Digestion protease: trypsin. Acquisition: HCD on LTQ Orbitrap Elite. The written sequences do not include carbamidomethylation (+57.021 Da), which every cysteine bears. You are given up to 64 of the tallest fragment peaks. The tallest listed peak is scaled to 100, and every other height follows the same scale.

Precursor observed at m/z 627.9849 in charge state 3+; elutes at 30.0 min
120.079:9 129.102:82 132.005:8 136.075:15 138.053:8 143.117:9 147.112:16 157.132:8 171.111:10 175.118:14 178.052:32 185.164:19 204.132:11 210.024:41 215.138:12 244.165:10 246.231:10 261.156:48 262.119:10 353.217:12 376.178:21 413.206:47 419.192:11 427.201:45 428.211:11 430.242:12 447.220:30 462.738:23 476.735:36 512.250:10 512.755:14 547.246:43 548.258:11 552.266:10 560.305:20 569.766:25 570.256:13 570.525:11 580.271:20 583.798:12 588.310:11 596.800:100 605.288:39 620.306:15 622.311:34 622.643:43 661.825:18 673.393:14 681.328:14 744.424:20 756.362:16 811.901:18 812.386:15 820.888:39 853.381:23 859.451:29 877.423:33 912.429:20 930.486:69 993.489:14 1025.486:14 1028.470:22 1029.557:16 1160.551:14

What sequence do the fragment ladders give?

With a charge of 3+, the precursor at m/z 627.9849 amounts to 1880.933 Da as a neutral molecule.

y series, C-terminal end first, starting from the mass of water plus a proton (19.018):
y1 147.112: +128.094 = K
y2 204.132: +57.020 = G
y3 261.156: +57.024 = G
y4 376.178: +115.022 = D
y5 447.220: +71.042 = A
y6 560.305: +113.085 = L/I
y7 673.393: +113.088 = L/I
y8 744.424: +71.031 = A
y9 859.451: +115.027 = D
y10 930.486: +71.035 = A
y11 1029.557: +99.071 = V
Spacing between the final y ion and MH+: 852.38 = a gap, left open

What the steps support is [852.38 Da]VADALLADGGK; they leave the rest open. Read L as L or I.

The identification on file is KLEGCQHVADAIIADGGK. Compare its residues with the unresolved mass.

852.38: KLEGC(cam)QH, 852.391 by calculation
Peptide mass: 1880.941 Da (calculated).

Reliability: 99%
Peaks accounted for: 147.112 is y1 +K | 204.132 is y2 +G | 261.156 is y3 +G | 376.178 is y4 +D | 447.220 is y5 +A | 560.305 is y6 +I | 673.393 is y7 +I | 744.424 is y8 +A | 859.451 is y9 +D | 930.486 is y10 +A | 1029.557 is y11 +V | 756.362 is y15 2+ | 820.888 is y16 2+ +E | 877.423 is y17 2+ +L | 427.201 is b7 2+ | 476.735 is b8 2+ +V | 512.250 is b9 2+ +A | 569.766 is b10 2+ +D | 605.288 is b11 2+ +A | 661.825 is b12 2+ +I | 129.102 is y1-H2O | 812.386 is y16-NH3 2+ | 353.217 is b3-H2O | 622.311 is precursor-NH3 3+ | 143.117 is int. VA-CO | 171.111 is int. VA | 622.643 is precursor-NH3 3+ iso1